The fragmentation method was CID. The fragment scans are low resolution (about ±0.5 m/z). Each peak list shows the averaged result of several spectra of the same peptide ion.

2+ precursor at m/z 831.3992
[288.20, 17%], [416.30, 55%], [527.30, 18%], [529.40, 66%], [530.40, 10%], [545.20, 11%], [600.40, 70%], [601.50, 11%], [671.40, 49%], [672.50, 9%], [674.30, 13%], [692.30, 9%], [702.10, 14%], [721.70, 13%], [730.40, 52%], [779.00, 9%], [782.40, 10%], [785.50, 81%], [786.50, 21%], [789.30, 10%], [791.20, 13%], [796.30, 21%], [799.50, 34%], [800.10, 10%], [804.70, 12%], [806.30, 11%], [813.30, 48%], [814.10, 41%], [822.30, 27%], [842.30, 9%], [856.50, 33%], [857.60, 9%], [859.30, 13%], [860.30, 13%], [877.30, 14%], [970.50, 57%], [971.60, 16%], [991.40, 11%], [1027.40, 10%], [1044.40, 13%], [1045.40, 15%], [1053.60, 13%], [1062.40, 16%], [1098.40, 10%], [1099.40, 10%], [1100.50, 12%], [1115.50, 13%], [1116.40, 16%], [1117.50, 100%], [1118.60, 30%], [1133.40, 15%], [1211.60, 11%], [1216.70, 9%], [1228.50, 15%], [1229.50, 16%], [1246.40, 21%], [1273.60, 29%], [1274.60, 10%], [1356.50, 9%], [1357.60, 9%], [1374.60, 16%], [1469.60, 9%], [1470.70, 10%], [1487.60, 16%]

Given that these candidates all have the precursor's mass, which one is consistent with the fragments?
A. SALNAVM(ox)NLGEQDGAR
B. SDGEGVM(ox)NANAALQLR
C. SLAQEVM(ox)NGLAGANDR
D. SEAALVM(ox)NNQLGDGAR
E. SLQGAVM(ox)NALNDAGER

Answer B: SDGEGVM(ox)NANAALQLR.

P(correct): 0.99
Ion assignments: 288.20 is y2+, 416.30 is y3+, 529.40 is y4+, 600.40 is y5+, 671.40 is y6+, 785.50 is y7+, 856.50 is y8+, 970.50 is y9+, 1117.50 is y10+, 1216.70 is y11+, 1273.60 is y12+, 702.10 is y13++, 730.40 is y14++, 545.20 is b6+, 692.30 is b7+, 806.30 is b8+, 877.30 is b9+, 991.40 is b10+, 1062.40 is b11+, 1133.40 is b12+, 1246.40 is b13+, 1374.60 is b14+, 1487.60 is b15+, 1100.50 is y10-NH3+, 527.30 is b6-H2O+, 674.30 is b7-H2O+, 789.30 is b8-NH3+, 859.30 is b9-H2O+, 860.30 is b9-NH3+, 1044.40 is b11-H2O+, 1045.40 is b11-NH3+, 1115.50 is b12-H2O+, 1116.40 is b12-NH3+, 1228.50 is b13-H2O+, 1229.50 is b13-NH3+, 1356.50 is b14-H2O+, 1357.60 is b14-NH3+, 1469.60 is b15-H2O+, 1470.70 is b15-NH3+, 822.30 is p-H2O++, 530.40 is y4+ iso1, 601.50 is y5+ iso1, 672.50 is y6+ iso1, 786.50 is y7+ iso1, 857.60 is y8+ iso1, 971.60 is y9+ iso1, 1118.60 is y10+ iso1, 1274.60 is y12+ iso1